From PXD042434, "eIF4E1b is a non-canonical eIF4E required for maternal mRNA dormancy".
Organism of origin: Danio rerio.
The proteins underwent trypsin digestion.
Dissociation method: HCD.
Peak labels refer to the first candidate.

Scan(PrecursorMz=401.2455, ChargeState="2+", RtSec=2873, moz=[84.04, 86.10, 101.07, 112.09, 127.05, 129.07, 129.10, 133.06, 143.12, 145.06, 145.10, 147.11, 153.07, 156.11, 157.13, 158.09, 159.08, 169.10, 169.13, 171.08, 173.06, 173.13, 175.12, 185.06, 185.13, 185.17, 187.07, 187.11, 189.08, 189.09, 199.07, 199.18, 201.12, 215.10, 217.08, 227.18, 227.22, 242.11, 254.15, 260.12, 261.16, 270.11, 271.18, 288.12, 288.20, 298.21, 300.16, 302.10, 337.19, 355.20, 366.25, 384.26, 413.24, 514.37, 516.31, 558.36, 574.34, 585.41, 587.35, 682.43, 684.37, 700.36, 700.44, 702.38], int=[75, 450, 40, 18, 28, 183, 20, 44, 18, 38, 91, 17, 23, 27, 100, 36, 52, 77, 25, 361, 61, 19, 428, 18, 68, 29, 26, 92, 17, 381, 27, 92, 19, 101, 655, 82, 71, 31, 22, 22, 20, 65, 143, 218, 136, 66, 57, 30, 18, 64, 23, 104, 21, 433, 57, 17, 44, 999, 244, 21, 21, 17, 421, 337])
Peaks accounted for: 86.10 [imm. L/I]; 112.09 [imm. R-NH3]; 157.13 [internal AI-CO]; 158.09 [y1-NH3+]; 159.08 [internal DA-CO]; 175.12 [y1+]; 185.13 [internal AI]; 187.07 [internal DA]; 189.09 [a2+]; 199.07 [b2-H2O+]; 199.18 [internal IL-CO]; 217.08 [b2+]; 227.18 [internal IL]; 260.12 [a3+]; 270.11 [b3-H2O+]; 271.18 [y2-NH3+]; 288.12 [b3+]; 288.20 [y2+]; 298.21 [internal AIL]; 300.16 [internal DAI]; 384.26 [y3-NH3+]; 413.24 [internal DAIL]; 514.37 [y4+]; 585.41 [y5+]; 682.43 [y6-H2O+]; 700.44 [y6+]
Matches:
* TDAILLR: 0.95
Monoisotopic mass: 800.4756 Da; Precursor mass error: +1.1 ppm; Share of listed intensity explained: 68%; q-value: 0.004; Protein match: Ectonucleoside triphosphate diphosphohydrolase 1 (entpd1, E7FG27); Taxon: Danio rerio; Precursor neutral mass: 800.476 Da; Residues the ladder does not order: none